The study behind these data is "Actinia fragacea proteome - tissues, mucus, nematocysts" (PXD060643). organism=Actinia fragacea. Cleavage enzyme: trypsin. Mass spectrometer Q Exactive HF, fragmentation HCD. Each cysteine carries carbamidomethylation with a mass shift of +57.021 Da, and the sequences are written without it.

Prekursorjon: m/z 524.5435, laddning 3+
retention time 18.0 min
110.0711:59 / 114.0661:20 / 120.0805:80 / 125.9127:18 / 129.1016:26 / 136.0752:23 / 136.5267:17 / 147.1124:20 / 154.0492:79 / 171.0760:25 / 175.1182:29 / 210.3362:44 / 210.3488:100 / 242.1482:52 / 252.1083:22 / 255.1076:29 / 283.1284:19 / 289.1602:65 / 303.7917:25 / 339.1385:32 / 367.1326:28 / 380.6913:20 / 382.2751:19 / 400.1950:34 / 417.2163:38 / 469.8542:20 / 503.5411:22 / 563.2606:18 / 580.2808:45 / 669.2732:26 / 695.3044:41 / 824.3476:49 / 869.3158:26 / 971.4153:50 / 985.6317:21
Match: SM[+15.9949]DGGHFEDYQGGR - 0.98
Elemental formula: C64H90N20O25S | Calculated mass: 1570.6107 Da | Precursor mass error: -1.3 ppm | Share of listed intensity explained: 51% | Protein: Uncharacterized protein LOC116298543 (LOC116298543, A0A6P8ICS9) | Measured neutral mass: 1570.609 Da | Cleavage: one end was not made by the enzyme | Order not shown by the fragments: S1-M2, D3-H6
Fragment matches:
110.0711 → H immonium
120.0805 → F immonium
136.0752 → Y immonium
171.0760 → b2-CH4SO+
175.1182 → y1+
252.1083 → int GGH
289.1602 → y3+
367.1326 → int DGGH
400.1950 → y4-NH3+
417.2163 → y4+
563.2606 → y5-NH3+
580.2808 → y5+
669.2732 → y12++
695.3044 → y6+
824.3476 → y7+
971.4153 → y8+